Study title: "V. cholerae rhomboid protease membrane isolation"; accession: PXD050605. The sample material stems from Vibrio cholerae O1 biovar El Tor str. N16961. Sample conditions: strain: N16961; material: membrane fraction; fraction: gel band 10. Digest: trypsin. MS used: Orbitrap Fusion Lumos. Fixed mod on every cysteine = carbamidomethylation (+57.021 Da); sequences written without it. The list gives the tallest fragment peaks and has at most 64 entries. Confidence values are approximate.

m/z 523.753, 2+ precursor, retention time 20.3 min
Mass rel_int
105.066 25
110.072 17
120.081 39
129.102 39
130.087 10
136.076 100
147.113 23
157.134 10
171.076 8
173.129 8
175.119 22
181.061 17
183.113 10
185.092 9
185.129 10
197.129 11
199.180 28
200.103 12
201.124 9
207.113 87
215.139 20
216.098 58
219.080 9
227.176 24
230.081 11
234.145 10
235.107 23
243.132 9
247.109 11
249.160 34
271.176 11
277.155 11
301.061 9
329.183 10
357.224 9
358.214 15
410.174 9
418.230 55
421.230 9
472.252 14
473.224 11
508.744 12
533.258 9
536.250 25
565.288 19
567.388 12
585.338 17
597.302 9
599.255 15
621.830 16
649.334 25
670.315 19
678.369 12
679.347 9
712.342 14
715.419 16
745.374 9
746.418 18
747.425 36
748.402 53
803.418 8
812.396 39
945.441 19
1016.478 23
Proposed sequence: SFYLDVM[Oxidation]R
Posterior probability: 99%
Alternative assignments: none found
Mods: oxidation on M7
Chemical formula: C47H71N11O14S
Explained intensity: 35%
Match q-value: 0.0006
Protein's organism: Vibrio cholerae
Precursor neutral mass: 1045.491 Da
Residues whose order the peaks leave open: S1-F2, D5-M7
Marked peaks:
imm. Y: 136.076
a_2: 207.113
y_6-CH4SO: 748.402
imm. F: 120.081
y_6: 812.396
y_5: 649.334
y_4: 536.250
b_2: 235.107
y_1: 175.119
y_5-CH4SO: 585.338
y_4-CH4SO: 472.252
y_3-CH4SO: 357.224
Likely also present: SQLLLAFQHDPSSK/3 at m/z 524.28, with y_1 147.113, b_2 216.098, y_2 234.145, b_3 329.183, y_4 418.230, y_5 533.258, y_6 670.315, y_8 945.441, y_9 1016.478